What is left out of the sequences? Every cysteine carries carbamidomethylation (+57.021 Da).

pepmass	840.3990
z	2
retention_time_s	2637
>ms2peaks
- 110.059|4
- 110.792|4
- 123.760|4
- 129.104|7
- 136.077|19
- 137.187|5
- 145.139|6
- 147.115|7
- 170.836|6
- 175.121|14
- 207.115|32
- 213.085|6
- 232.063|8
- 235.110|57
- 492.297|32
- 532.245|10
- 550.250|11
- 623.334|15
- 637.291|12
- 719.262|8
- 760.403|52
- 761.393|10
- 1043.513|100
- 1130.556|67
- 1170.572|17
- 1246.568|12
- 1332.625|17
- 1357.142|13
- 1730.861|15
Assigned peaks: 175.121 (y(1)+), 492.297 (y(4)+), 623.334 (y(5)+), 760.403 (y(6)+), 1043.513 (y(9)+), 1130.556 (y(10)+), 1332.625 (y(12)+), 235.110 (b(2)+), 550.250 (b(5)+), 637.291 (b(6)+), 532.245 (b(5)-H2O+), 207.115 (a(2)+), 136.077 (Y immonium)
Rank 1: YALSDSPADHMGFLR
Assignment confidence: 90%
Competing matches: none close
PTMs: none; Calculated mass: 1678.7773 Da; Precursor error: +3.6 ppm; Protein match: Sesquipedalian-2 (PHETA2, Q6ICB4); Protein positions: 11-25; Species: Homo sapiens

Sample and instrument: The material is from Homo sapiens. Method used for fragmentation: HCD.